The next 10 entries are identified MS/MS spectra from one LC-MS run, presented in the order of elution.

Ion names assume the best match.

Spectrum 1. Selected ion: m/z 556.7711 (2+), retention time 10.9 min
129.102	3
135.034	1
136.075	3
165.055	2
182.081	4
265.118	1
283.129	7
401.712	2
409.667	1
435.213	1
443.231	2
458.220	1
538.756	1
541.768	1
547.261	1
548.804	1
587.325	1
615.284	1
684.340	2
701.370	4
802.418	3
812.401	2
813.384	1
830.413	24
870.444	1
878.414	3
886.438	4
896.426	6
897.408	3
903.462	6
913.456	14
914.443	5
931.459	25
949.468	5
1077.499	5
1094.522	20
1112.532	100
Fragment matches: {"y1": 182.08, "y2": 283.13, "y7": 897.41, "b5": 587.33, "b6": 701.37, "b7": 830.41, "b8": 931.46, "y2-H2O": 265.12, "b6-NH3": 684.34, "b7-H2O": 812.40, "b7-NH3": 813.38, "b8-H2O": 913.46, "a7": 802.42, "a8": 903.46, "precursor": 1112.53, "immonium Y": 136.08}
Leading candidate: SKRQSNETY
Confidence: near certain, 99%
Alternative assignments: n/a

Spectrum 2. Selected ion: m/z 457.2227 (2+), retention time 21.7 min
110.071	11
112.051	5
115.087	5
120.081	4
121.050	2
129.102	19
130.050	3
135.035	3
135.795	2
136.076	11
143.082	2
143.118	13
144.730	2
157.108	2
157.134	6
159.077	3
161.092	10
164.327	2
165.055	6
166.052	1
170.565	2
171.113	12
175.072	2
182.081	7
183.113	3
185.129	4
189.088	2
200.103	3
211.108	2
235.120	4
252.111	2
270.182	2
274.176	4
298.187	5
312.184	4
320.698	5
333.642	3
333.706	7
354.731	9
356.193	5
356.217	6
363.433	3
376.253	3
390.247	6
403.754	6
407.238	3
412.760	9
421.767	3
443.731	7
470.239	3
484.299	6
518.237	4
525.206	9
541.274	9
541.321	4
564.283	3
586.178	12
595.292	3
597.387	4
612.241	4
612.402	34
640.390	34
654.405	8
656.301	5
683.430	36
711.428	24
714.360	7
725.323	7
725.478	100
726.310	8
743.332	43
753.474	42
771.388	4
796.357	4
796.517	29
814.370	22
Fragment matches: {"y3": 356.19, "y4": 470.24, "y5": 541.27, "y6": 656.30, "y7": 743.33, "y8": 814.37, "b2": 171.11, "y7-H2O": 725.32, "y7-NH3": 726.31, "y8-H2O": 796.36, "a2": 143.12, "immonium H": 110.07}
Leading candidate: VASDANHSL
Confidence: near certain, 99%
Alternative assignments: n/a
Probable second peptide in the scan: RKAQGVLAA (2+, m/z 457.28): y2 161.09, y3 274.18, b4 484.30, b5 541.32, b6 640.39, b7 753.47

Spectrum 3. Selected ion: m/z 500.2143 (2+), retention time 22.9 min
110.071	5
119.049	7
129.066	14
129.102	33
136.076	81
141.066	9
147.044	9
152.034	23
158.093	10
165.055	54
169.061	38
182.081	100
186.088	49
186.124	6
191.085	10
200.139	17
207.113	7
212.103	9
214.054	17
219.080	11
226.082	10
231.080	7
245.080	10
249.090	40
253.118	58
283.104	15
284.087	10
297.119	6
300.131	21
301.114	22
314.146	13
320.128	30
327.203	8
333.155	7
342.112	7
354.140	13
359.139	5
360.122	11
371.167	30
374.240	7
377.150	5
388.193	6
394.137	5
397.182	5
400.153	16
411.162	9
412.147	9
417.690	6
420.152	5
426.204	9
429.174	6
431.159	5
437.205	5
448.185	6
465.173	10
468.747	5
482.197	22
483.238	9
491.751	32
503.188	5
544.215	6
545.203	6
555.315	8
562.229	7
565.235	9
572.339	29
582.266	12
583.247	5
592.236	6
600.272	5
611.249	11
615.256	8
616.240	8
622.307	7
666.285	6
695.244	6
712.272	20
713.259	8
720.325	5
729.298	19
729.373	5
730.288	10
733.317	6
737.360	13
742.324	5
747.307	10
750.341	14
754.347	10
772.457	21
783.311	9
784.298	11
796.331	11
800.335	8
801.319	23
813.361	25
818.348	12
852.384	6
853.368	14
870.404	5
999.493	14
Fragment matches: {"y1": 182.08, "y2": 253.12, "y3": 400.15, "b2": 186.09, "b3": 300.13, "b4": 371.17, "b6": 600.27, "b7": 747.31, "b8": 818.35, "y4-CH4SO": 437.21, "y5-H2O": 611.25, "y7-CH4SO": 750.34, "y7-H2O": 796.33, "b2-NH3": 169.06, "b3-NH3": 283.10, "b4-NH3": 354.14, "b5-NH3": 482.20, "b6-H2O": 582.27, "b6-NH3": 583.25, "b7-H2O": 729.30, "b7-NH3": 730.29, "b8-CH4SO": 754.35, "b8-H2O": 800.34, "b8-NH3": 801.32, "a2": 158.09, "internal M(+15.99)A-CO": 191.09, "internal M(+15.99)A": 219.08, "internal TM(+15.99)-H2O": 231.08, "internal TM(+15.99)": 249.09, "internal QNA": 314.15, "internal TM(+15.99)A": 320.13, "internal QTM(+15.99)-H2O": 359.14, "internal QTM(+15.99)": 377.15, "internal AQTM(+15.99)": 448.19, "immonium Y": 136.08}
Leading candidate: GQNAQTM(+15.99)AY
Confidence: near certain, 99%
Alternative assignments: n/a
Probable second peptide in the scan: QGDQPTKNL (2+, m/z 500.76): b3 301.11, y3 374.24, b4 429.17, y5 572.34

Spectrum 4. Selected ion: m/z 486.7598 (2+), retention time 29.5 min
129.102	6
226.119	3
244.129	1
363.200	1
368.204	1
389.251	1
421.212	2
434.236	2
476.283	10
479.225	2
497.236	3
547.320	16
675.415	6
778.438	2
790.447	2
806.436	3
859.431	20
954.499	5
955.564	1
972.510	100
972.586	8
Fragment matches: {"y3": 389.25, "y4": 476.28, "y5": 547.32, "y6": 675.42, "y7": 790.45, "b5": 497.24, "b8^2": 421.21, "b5-H2O": 479.23, "precursor": 972.51}
Leading candidate: (-17.03)-QADKASTRL
Confidence: near certain, 99%
Alternative assignments: n/a

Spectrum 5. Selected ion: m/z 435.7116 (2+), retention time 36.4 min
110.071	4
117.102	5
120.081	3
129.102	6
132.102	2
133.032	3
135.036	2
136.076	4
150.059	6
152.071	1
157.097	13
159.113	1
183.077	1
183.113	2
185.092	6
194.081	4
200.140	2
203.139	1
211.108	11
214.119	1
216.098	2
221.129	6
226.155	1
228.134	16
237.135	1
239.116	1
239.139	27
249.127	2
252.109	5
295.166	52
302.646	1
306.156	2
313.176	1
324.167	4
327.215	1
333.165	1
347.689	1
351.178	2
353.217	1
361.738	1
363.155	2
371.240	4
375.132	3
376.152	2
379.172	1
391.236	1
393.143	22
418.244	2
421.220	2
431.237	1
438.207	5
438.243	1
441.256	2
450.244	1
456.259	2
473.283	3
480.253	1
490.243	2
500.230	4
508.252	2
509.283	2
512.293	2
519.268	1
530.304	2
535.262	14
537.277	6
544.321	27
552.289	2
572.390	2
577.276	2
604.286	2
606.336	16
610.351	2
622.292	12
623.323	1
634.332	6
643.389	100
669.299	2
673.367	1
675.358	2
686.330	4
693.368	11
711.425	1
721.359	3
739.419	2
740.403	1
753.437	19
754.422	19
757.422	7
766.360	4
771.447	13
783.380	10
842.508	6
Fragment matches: {"y1": 150.06, "y2": 249.13, "y4": 500.23, "y6": 686.33, "y7": 783.38, "b2": 185.09, "b5": 508.25, "b6": 622.29, "b7": 721.36, "y6-NH3": 669.30, "y7-NH3": 766.36, "b5-H2O": 490.24, "b6-H2O": 604.29, "b6-H2O^2": 302.65, "a2": 157.10, "a7": 693.37, "immonium H": 110.07}
Leading candidate: SPSVHNVM
Confidence: very likely, 90%
Alternative assignments: n/a

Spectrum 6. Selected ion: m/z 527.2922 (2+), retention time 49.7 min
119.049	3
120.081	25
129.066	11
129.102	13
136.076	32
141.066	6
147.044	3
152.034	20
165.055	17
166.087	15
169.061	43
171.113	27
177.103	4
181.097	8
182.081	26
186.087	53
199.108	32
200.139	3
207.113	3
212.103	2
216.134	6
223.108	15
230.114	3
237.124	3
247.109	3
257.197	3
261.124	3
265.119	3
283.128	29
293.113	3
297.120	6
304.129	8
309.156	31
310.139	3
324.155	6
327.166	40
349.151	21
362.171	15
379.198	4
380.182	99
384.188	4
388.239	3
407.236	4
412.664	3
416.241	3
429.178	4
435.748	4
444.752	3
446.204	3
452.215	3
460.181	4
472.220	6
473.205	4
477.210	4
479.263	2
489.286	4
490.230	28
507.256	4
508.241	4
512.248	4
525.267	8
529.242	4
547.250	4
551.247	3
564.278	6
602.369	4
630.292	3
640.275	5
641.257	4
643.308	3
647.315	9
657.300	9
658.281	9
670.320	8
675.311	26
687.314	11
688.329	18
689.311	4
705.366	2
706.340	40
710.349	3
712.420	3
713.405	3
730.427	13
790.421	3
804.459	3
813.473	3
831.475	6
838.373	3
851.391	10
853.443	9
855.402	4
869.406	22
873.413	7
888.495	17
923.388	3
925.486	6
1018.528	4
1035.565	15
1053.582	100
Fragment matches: {"y1": 166.09, "y2": 223.11, "y3": 324.16, "y4": 452.22, "y8": 925.49, "b2": 257.20, "b3": 388.24, "b4": 489.29, "b5": 602.37, "b6": 730.43, "b7": 831.48, "b7^2": 416.24, "b8": 888.50, "b8^2": 444.75, "b6-H2O": 712.42, "b6-NH3": 713.41, "b7-H2O": 813.47, "b7-H2O^2": 407.24, "b8-H2O^2": 435.75, "precursor": 1053.58, "immonium F": 120.08}
Leading candidate: KKMTLQTGF
Confidence: very likely, 90%
Alternative assignments: n/a
Probable second peptide in the scan: GQYPTQPTY (2+, m/z 527.75): y1 182.08, b2 186.09, y2 283.13, b3 349.15, y3 380.18, b4 446.20, y4 508.24, b5 547.25, b6 675.31, y6 706.34, y7 869.41, b8 873.41

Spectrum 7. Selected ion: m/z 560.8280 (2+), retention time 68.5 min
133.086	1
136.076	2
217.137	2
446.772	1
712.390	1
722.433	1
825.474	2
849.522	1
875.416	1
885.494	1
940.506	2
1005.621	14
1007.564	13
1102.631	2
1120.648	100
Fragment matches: {"y7": 849.52, "y8": 1005.62, "b6-NH3": 722.43, "b7-NH3": 885.49, "precursor": 1120.65, "immonium Y": 136.08}
Leading candidate: DRVLRVYSI
Confidence: very likely, 90%
Alternative assignments: n/a

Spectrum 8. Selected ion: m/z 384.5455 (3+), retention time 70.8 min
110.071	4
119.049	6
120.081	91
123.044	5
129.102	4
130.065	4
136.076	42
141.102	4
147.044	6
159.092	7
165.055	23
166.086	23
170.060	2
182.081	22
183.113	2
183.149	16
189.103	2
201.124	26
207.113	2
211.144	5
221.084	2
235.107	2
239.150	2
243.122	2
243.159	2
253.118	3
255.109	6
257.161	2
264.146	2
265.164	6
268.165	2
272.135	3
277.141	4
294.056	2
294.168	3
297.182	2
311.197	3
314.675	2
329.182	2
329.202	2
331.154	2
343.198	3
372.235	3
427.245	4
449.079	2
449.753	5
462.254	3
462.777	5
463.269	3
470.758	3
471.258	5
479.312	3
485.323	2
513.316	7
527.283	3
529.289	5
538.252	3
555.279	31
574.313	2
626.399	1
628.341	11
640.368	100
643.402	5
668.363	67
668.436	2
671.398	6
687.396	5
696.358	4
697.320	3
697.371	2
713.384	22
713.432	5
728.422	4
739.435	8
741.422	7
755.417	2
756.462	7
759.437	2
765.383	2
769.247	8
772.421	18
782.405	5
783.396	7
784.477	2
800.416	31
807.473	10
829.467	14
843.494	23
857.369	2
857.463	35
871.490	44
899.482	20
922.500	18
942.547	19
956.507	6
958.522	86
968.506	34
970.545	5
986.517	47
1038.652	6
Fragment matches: {"y1": 182.08, "b3": 372.24, "b4": 485.32, "b5": 671.40, "b6": 728.42, "b7": 857.46, "b8": 970.55, "a5": 643.40, "a7": 829.47, "a8": 942.55, "immonium Y": 136.08, "immonium W": 159.09}
Leading candidate: SKRIWGELY
Confidence: very likely, 90%
Alternative assignments: n/a
Probable second peptide in the scan: DRWVRSVSF (3+, m/z 384.54): y1 166.09, y2 253.12, b2 272.14, b5 713.38, b6 800.42, b7 899.48, b8 986.52

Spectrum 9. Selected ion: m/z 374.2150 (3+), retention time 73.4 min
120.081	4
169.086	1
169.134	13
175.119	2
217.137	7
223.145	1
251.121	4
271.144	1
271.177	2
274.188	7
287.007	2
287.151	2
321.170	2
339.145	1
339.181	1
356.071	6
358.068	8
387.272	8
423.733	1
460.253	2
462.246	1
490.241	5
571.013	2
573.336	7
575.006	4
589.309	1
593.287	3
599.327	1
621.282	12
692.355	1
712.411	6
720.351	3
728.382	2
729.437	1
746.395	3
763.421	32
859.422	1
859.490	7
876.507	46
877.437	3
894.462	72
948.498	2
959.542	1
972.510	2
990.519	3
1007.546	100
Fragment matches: {"y3": 387.27, "y5": 573.34, "y6": 729.44, "y7": 876.51, "y8": 1007.55, "y2-NH3": 271.18, "y6-NH3": 712.41, "y8-NH3": 990.52, "b8-NH3": 972.51, "a2": 217.14, "internal FRGE": 490.24, "immonium F": 120.08}
Leading candidate: IMFRGEVRL
Confidence: near certain, 99%
Alternative assignments: n/a

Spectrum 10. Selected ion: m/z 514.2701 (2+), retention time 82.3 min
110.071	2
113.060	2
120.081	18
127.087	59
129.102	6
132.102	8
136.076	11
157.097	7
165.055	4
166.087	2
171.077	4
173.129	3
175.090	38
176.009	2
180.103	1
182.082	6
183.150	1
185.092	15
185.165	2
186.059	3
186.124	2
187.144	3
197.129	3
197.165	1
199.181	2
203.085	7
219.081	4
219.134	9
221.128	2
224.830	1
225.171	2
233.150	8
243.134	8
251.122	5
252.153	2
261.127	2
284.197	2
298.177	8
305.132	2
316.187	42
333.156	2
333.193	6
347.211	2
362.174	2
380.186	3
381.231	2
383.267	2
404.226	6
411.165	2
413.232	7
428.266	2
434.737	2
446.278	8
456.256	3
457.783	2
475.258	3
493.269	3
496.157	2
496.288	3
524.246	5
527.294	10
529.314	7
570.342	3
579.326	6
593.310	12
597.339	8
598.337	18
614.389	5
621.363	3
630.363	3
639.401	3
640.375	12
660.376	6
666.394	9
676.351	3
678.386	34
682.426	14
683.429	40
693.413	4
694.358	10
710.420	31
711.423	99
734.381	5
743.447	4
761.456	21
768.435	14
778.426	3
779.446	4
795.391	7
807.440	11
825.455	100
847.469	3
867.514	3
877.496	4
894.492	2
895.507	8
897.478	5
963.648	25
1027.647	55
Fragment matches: {"y1": 132.10, "y2": 233.15, "y3": 380.19, "y4": 493.27, "y5": 621.36, "y6": 678.39, "y7": 825.46, "y7^2": 413.23, "b2": 203.09, "b7": 795.39, "y3-H2O": 362.17, "y4-H2O": 475.26, "y6-CH4SO": 614.39, "y6-H2O": 660.38, "y7-CH4SO": 761.46, "y7-H2O": 807.44, "y7-CH4SO^2": 381.23, "y7-H2O^2": 404.23, "a2": 175.09, "internal FGK": 333.19, "internal FGKL": 446.28, "immonium F": 120.08}
Leading candidate: AMFGKLM(+15.99)TI
Confidence: near certain, 99%
Alternative assignments: n/a
Probable second peptide in the scan: RLPETLPSL (2+, m/z 513.30): y2 219.13, y3 316.19, b4 496.29, b5 597.34, b6 710.42

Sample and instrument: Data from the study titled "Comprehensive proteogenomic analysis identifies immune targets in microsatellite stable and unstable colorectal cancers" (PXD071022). Sampled organism(s): Homo sapiens. Recorded for this sample: material: primary tumor tissue (colon); clinical group: colorectal adenocarcinoma; extract: HLA class I peptides (W6/32 immunoprecipitation). Which protease was used? None; the peptides were measured undigested. Which instrument? Orbitrap Ascend.